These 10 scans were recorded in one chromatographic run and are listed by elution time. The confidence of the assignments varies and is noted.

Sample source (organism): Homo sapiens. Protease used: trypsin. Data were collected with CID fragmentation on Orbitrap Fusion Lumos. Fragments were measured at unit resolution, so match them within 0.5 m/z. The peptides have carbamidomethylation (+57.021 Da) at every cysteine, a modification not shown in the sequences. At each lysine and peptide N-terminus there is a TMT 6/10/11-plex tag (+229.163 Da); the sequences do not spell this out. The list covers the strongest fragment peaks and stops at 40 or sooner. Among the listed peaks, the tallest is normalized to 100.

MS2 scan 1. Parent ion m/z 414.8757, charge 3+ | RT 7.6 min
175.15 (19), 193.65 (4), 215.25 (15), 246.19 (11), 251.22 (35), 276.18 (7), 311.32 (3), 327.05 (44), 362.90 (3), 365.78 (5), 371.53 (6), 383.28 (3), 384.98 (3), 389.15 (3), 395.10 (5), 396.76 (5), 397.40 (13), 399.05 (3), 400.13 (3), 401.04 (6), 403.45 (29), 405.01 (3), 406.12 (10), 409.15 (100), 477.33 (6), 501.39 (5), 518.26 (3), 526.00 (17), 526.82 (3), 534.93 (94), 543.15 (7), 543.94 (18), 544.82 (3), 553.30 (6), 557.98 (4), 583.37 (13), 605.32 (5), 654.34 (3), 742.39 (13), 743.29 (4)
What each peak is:
y1	175.15
y4	518.26
y5	605.32
y6	742.39
b2	501.39
b2++	251.22
b6++	477.33
b7++	534.93
b7-H2O++	526.00
parent-H2O+++	409.15
y6 M+1	743.29
Peptide call: RDHSNNDR
Confidence: 80%
Not ruled out: something else, probability 20%

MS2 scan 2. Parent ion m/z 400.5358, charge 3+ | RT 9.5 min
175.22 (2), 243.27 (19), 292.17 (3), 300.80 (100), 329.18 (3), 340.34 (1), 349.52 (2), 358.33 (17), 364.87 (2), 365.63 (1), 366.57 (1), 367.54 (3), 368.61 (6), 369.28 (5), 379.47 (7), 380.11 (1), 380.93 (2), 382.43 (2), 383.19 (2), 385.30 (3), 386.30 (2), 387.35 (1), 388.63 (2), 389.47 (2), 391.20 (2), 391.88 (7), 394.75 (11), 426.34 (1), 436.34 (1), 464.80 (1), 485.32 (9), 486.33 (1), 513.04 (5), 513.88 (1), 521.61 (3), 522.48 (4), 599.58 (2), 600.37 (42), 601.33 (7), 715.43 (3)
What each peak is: none
Peptide call: unassigned

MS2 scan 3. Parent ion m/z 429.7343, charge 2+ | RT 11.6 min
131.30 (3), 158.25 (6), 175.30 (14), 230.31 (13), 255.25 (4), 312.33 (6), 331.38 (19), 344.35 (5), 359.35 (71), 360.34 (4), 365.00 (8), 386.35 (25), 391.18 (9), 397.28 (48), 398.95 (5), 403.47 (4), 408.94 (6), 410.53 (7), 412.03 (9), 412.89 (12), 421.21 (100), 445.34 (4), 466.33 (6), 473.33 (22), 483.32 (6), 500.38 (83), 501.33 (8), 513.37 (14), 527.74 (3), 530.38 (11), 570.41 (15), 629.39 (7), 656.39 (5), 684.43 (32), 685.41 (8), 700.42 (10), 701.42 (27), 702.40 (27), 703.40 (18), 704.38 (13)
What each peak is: none
Peptide call: no peptide assigned

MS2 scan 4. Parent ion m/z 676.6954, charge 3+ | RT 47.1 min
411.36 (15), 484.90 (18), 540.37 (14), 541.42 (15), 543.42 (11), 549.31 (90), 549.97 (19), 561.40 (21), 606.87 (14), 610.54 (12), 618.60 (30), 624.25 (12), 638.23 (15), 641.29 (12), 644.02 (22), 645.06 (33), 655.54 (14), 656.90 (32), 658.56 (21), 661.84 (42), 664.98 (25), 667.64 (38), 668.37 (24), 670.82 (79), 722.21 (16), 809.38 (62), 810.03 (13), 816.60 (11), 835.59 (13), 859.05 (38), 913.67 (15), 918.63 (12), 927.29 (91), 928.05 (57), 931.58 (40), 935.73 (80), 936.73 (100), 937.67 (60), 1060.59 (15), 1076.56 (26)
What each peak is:
y3	411.36
y4	540.37
y6++	484.90
y7++	549.31
y8++	606.87
y10++	722.21
y12++	835.59
b5	816.60
b6	931.58
b7	1060.59
b10++	809.38
b11++	859.05
b12++	927.29
b12-H2O++	918.63
parent-H2O+++	670.82
Peptide call: ENITEDEAKEVHR
Confidence: 95%
Formula: C80[13C]8H144N22[15N]2O30 | Precursor error: -2.2 ppm | Explained intensity: 41% | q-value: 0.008

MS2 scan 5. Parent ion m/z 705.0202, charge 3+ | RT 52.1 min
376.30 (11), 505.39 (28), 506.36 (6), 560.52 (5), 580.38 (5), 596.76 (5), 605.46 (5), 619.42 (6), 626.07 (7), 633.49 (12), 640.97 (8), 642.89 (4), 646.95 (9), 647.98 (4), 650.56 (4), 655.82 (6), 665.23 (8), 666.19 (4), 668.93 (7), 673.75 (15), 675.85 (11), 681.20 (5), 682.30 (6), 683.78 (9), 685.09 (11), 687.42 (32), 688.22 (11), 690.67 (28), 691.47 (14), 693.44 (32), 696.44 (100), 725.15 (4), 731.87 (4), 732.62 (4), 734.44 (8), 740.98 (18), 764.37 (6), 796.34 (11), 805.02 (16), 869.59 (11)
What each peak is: none
Peptide call: no peptide assigned

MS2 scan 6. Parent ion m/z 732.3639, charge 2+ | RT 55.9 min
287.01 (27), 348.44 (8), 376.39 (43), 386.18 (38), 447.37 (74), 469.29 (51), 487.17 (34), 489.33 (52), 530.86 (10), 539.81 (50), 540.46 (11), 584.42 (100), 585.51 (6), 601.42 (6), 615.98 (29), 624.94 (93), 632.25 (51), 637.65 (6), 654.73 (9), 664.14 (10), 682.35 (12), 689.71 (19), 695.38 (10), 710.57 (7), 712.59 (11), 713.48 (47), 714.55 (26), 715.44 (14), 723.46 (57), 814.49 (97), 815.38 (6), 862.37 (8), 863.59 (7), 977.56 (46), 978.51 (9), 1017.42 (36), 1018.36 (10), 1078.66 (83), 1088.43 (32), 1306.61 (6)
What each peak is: none
Peptide call: no peptide assigned

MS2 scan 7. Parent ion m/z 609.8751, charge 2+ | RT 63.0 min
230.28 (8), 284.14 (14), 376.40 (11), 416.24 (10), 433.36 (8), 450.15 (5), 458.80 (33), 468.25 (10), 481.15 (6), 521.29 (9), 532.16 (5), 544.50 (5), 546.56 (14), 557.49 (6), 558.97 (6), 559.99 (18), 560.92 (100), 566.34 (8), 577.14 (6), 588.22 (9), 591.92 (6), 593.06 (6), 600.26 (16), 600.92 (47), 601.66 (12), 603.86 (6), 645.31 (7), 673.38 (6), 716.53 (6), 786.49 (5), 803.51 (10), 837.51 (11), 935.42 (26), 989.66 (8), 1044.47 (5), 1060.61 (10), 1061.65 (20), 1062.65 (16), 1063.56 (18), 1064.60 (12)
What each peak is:
y1	376.40
y2	433.36
y3	546.56
y5	716.53
y6	803.51
b2	416.24
b5	673.38
a5	645.31
parent-H2O++	600.92
Peptide call: GESGILGK
Confidence: 85%
Not ruled out: something else, probability 15%
Formula: C48[13C]8H97N11[15N]2O16 | Precursor error: -2.4 ppm | Explained intensity: 22% | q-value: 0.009

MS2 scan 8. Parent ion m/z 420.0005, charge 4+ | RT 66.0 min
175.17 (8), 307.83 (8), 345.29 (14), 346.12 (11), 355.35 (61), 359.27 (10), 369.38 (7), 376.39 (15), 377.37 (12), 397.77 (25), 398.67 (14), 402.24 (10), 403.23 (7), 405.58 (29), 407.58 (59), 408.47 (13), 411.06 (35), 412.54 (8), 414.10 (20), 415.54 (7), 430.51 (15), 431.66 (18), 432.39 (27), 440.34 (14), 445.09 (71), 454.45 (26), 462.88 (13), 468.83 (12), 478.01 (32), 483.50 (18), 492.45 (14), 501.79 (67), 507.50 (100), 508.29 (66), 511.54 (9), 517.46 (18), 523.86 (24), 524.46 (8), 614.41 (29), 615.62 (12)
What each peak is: none
Peptide call: no reliable match

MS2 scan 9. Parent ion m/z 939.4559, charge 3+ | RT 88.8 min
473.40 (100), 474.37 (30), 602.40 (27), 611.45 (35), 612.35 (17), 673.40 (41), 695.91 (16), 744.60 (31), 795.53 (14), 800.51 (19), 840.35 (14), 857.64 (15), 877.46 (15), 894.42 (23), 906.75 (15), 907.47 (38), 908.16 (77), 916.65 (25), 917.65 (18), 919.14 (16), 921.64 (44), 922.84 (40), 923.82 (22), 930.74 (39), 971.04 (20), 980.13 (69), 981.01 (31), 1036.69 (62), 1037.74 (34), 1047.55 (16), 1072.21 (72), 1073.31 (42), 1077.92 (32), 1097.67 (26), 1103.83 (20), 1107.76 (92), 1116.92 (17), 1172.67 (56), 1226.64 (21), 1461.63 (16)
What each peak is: none
Peptide call: unidentified

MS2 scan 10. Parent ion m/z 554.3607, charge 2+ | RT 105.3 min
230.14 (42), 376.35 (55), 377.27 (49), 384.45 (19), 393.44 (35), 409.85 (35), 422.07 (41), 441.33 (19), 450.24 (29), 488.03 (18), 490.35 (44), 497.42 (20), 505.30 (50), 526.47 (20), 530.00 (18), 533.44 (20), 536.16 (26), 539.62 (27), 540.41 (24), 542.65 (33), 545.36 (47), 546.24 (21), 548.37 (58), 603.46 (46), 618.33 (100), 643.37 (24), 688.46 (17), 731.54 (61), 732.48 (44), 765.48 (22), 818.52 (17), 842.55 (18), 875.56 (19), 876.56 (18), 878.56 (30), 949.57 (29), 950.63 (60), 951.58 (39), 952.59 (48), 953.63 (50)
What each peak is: none
Peptide call: not identified